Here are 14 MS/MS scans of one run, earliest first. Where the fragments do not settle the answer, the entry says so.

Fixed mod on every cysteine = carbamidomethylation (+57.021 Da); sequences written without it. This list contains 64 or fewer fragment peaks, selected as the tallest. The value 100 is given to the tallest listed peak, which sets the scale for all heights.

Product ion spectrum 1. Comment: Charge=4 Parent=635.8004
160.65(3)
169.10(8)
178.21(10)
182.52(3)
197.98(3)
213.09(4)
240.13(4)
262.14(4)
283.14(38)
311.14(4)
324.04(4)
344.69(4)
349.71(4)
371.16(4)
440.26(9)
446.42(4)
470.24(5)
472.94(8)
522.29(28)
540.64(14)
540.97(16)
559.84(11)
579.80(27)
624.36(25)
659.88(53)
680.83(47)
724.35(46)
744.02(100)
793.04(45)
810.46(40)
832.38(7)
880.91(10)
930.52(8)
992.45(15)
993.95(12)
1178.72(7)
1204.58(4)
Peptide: YFSRPEPDTSSDDSNAVNLNRR
Match probability: 90%
Modifications: none | Theoretical neutral mass: 2539.1688 Da | Matched intensity: 60%
Labelled peaks: 522.29 is y9++; 579.80 is y10++; 680.83 is y12++; 724.35 is y13++; 832.38 is y15++; 880.91 is y16++; 993.95 is y18++; 744.02 is y20+++; 793.04 is y21+++; 311.14 is b2+; 992.45 is b8+; 283.14 is a2+; 213.09 is internal PD

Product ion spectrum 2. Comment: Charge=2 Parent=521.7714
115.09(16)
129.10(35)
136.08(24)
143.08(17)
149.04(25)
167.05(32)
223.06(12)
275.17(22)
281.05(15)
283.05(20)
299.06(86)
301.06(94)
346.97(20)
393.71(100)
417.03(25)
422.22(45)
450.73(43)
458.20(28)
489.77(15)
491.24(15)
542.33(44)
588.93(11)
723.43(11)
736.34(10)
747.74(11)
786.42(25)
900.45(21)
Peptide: AAGGPM(+15.99)GPLGAK
Match probability: 90%
Modifications: oxidation on M6 | Theoretical neutral mass: 1041.5277 Da | Matched intensity: 47%
Labelled peaks: 275.17 is y3+; 542.33 is y6+; 786.42 is y8+; 393.71 is y8++; 422.22 is y9++; 900.45 is y10+; 450.73 is y10++; 143.08 is b2+; 129.10 is y1-H2O+; 115.09 is a2+; 489.77 is precursor-CH4SO++

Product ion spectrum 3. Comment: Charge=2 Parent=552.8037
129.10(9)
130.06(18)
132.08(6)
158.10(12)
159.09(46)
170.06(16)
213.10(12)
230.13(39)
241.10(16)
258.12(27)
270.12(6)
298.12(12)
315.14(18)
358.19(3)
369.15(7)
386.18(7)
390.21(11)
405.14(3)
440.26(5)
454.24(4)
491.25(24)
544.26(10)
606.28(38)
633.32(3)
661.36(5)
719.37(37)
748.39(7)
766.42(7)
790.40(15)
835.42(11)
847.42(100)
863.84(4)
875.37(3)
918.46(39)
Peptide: VGLSSSALSQR
Match probability: 90%
Modifications: none | Theoretical neutral mass: 1103.5935 Da | Matched intensity: 7%
Labelled peaks: 390.21 is y3+; 661.36 is y6+; 748.39 is y7+; 835.42 is y8+; 129.10 is a2+
Likely interfering peptide: WAGAIDTNTR (2+), giving 258.12 is b2+; 315.14 is b3+; 386.18 is b4+; 491.25 is y4+; 606.28 is y5+; 719.37 is y6+; 790.40 is y7+; 847.42 is y8+; 918.46 is y9+

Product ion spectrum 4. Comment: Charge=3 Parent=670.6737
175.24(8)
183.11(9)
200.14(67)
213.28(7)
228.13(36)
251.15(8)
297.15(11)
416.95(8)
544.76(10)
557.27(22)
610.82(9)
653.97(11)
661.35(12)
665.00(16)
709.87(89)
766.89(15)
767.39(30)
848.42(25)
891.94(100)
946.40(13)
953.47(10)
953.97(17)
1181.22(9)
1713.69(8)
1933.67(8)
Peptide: NLSYNPTGSGAGREQFIAK
Match probability: 90%
Modifications: none | Theoretical neutral mass: 2008.9967 Da | Matched intensity: 68%
Labelled peaks: 610.82 is y12++; 661.35 is y13++; 709.87 is y14++; 766.89 is y15++; 848.42 is y16++; 891.94 is y17++; 228.13 is b2+; 297.15 is b3-H2O+; 200.14 is a2+; 665.00 is precursor-NH3+++

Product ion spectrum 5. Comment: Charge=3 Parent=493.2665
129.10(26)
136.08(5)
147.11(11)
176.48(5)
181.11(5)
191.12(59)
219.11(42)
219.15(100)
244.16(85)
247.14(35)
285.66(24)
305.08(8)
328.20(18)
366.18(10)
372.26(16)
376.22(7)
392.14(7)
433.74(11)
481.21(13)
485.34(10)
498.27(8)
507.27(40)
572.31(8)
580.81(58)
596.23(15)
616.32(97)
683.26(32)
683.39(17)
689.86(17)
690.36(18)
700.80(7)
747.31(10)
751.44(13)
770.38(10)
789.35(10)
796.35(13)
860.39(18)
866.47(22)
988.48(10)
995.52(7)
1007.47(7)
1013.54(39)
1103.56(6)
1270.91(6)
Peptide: VFAFFDEHLKPK
Match probability: 99%
Modifications: none | Theoretical neutral mass: 1476.7765 Da | Matched intensity: 75%
Labelled peaks: 147.11 is y1+; 244.16 is y2+; 372.26 is y3+; 485.34 is y4+; 751.44 is y6+; 376.22 is y6++; 866.47 is y7+; 433.74 is y7++; 1013.54 is y8+; 507.27 is y8++; 580.81 is y9++; 616.32 is y10++; 689.86 is y11++; 247.14 is b2+; 129.10 is y1-H2O+; 995.52 is y8-H2O+; 498.27 is y8-H2O++; 219.15 is a2+; 191.12 is internal FA-CO; 219.11 is internal FA; 366.18 is internal FAF; 392.14 is internal FDE; 690.36 is y11++ isotope
Likely interfering peptide: CLKAPILSDSSCK (3+), giving 481.21 is y4+; 596.23 is y5+; 683.26 is y6+; 683.39 is b6+; 796.35 is y7+

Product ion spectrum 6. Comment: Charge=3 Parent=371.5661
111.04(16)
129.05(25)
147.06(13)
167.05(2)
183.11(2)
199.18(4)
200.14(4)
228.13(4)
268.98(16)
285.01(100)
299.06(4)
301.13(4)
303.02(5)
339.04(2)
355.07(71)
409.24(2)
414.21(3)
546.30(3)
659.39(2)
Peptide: LLNLLHYVK
Match probability: 90%
Modifications: none | Theoretical neutral mass: 1111.6754 Da | Matched intensity: 4%
Labelled peaks: 409.24 is y3+; 546.30 is y4+; 659.39 is y5+; 199.18 is a2+

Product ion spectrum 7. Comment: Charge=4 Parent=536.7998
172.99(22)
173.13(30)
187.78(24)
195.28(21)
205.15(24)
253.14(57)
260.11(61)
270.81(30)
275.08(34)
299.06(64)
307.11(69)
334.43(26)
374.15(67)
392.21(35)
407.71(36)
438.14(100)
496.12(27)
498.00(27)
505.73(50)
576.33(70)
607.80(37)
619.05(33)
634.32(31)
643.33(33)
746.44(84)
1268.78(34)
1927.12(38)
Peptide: KHIYTNGGIETALGLALSASK
Match probability: 90%
Modifications: none | Theoretical neutral mass: 2143.1637 Da | Matched intensity: 33%
Labelled peaks: 392.21 is y4+; 576.33 is y6+; 746.44 is y8+; 253.14 is b6+++; 407.71 is b7++; 607.80 is b11++; 643.33 is b12++; 634.32 is b12-H2O++

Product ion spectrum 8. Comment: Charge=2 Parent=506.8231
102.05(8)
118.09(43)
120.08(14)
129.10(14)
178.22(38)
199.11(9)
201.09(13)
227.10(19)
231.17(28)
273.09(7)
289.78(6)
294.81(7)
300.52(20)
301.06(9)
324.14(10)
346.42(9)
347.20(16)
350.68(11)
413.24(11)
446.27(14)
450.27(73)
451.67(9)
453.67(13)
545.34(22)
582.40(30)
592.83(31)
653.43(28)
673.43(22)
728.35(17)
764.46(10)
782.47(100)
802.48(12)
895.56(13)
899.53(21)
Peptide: KAGILVAEIV
Match probability: 90%
Modifications: none | Theoretical neutral mass: 1011.6328 Da | Matched intensity: 38%
Labelled peaks: 118.09 is y1+; 231.17 is y2+; 582.40 is b6+; 653.43 is b7+; 782.47 is b8+; 895.56 is b9+; 413.24 is y4-H2O+; 764.46 is b8-H2O+; 102.05 is imm. E
Likely interfering peptide: LWHSGFLDGLPEKVVTAR (4+), giving 347.20 is y3+; 446.27 is y4+; 545.34 is y5+; 673.43 is y6+; 728.35 is b6+; 802.48 is y7+; 899.53 is y8+

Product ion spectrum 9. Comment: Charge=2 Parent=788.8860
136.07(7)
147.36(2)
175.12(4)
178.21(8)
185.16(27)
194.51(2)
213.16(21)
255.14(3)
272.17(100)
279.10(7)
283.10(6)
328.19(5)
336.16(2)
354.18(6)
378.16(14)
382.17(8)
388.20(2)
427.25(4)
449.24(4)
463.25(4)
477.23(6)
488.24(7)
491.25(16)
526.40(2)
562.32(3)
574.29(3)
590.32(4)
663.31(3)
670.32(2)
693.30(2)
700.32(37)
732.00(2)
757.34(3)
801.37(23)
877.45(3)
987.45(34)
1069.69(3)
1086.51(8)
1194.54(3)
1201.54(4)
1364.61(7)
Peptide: IVYDVWTPDTDPR
Match probability: 99%
Modifications: none | Theoretical neutral mass: 1575.7569 Da | Matched intensity: 82%
Labelled peaks: 175.12 is y1+; 272.17 is y2+; 488.24 is y4+; 700.32 is y6+; 801.37 is y7+; 987.45 is y8+; 1086.51 is y9+; 1201.54 is y10+; 1364.61 is y11+; 213.16 is b2+; 491.25 is b4+; 590.32 is b5+; 877.45 is b7+; 255.14 is y2-NH3+; 185.16 is a2+; 463.25 is a4+; 562.32 is a5+; 279.10 is internal YD; 378.16 is internal VYD; 477.23 is internal VYDV; 136.07 is imm. Y

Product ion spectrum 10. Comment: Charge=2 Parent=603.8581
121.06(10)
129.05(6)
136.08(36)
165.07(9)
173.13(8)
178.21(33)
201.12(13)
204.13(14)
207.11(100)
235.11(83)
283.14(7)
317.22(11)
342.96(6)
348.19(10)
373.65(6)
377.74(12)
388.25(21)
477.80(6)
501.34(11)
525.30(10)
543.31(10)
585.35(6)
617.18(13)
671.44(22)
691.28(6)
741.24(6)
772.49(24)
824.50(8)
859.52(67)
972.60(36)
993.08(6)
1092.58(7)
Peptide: AYLSTGLIALGK
Match probability: 99%
Modifications: none | Theoretical neutral mass: 1205.7020 Da | Matched intensity: 76%
Labelled peaks: 204.13 is y2+; 317.22 is y3+; 388.25 is y4+; 501.34 is y5+; 671.44 is y7+; 772.49 is y8+; 859.52 is y9+; 972.60 is y10+; 235.11 is b2+; 348.19 is b3+; 377.74 is y8-H2O++; 477.80 is y10-H2O++; 207.11 is a2+; 173.13 is internal LS-CO; 201.12 is internal LS; 136.08 is imm. Y

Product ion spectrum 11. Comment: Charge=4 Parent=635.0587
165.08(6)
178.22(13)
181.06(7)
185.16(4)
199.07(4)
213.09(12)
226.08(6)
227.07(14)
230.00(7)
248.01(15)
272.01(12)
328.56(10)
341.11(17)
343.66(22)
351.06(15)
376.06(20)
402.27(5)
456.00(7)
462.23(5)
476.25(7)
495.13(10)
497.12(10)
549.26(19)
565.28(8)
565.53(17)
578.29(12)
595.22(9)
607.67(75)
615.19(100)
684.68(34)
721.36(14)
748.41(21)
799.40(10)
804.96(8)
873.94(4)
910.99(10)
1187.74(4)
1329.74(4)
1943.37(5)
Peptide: EDNQDDPDIVKLNELLHSDATR
Match probability: 90%
Modifications: none | Theoretical neutral mass: 2536.2041 Da | Matched intensity: 37%
Labelled peaks: 462.23 is y4+; 549.26 is y5+; 343.66 is y6++; 799.40 is y7+; 578.29 is y10++; 748.41 is y13++; 804.96 is y14++; 910.99 is y16++; 607.67 is y16+++; 227.07 is b2-H2O+; 341.11 is b3-H2O+

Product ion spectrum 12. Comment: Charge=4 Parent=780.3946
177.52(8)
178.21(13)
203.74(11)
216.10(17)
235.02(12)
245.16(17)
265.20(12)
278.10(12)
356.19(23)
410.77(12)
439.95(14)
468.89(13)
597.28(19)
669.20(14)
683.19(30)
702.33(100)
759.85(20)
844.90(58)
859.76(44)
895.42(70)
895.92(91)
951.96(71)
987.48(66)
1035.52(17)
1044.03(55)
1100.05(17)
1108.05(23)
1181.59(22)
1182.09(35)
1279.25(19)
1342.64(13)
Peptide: LGGQSVSQFQLALTGIDHSAADRAEEYVR
Match probability: 90%
Modifications: none | Theoretical neutral mass: 3117.5479 Da | Matched intensity: 77%
Labelled peaks: 702.33 is y12++; 759.85 is y13++; 844.90 is y15++; 895.42 is y16++; 597.28 is y16+++; 951.96 is y17++; 987.48 is y18++; 1044.03 is y19++; 1108.05 is y20++; 1181.59 is y21++; 859.76 is y23+++; 356.19 is b4+; 1035.52 is y19-NH3++; 216.10 is internal QS; 895.92 is y16++ isotope; 1182.09 is y21++ isotope

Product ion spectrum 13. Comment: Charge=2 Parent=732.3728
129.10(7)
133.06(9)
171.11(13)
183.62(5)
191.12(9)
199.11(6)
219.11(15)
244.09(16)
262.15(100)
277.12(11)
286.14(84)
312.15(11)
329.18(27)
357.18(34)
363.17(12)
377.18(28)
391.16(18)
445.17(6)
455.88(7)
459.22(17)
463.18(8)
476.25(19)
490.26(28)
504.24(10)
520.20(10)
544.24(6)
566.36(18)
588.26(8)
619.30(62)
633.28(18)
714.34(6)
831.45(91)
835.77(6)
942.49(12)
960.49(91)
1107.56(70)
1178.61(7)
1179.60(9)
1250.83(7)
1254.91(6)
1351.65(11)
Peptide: LGDAFEVIEIDSR
Match probability: 99%
Modifications: none | Theoretical neutral mass: 1462.7304 Da | Matched intensity: 84%
Labelled peaks: 262.15 is y2+; 377.18 is y3+; 490.26 is y4+; 619.30 is y5+; 831.45 is y7+; 960.49 is y8+; 1107.56 is y9+; 1178.61 is y10+; 171.11 is b2+; 286.14 is b3+; 357.18 is b4+; 504.24 is b5+; 633.28 is b6+; 942.49 is y8-H2O+; 714.34 is b7-H2O+; 329.18 is a4+; 476.25 is a5+; 191.12 is internal AF-CO; 219.11 is internal AF; 244.09 is internal GDA; 277.12 is internal FE; 391.16 is internal GDAF; 463.18 is internal DAFE; 1179.60 is y10+ isotope

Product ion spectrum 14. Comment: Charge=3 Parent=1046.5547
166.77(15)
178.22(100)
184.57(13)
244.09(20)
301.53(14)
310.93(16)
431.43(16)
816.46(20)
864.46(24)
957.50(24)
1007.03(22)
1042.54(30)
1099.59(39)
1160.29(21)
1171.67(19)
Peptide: ALNEAVDEVIAVADAEGIDAGAVKGGTLEIAR
Match probability: 60%
Labelled peaks: 816.46 is y8+; 1171.67 is y12+; 864.46 is y18++; 957.50 is y20++; 1007.03 is y21++; 1042.54 is y22++; 244.09 is internal DAG

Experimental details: Sample: Mycolicibacterium smegmatis. Sample details: material: cells; genotype: wild type (untagged); time: stationary phase (24 h); medium: Middlebrook 7H9 with 0.2% glycerol and 0.05% Tween 80; extract: anti-FLAG immunoprecipitation eluate. Proteins were proteolysed with trypsin. The peptide ions were fragmented by HCD; the mass spectrometer was Orbitrap Fusion Lumos.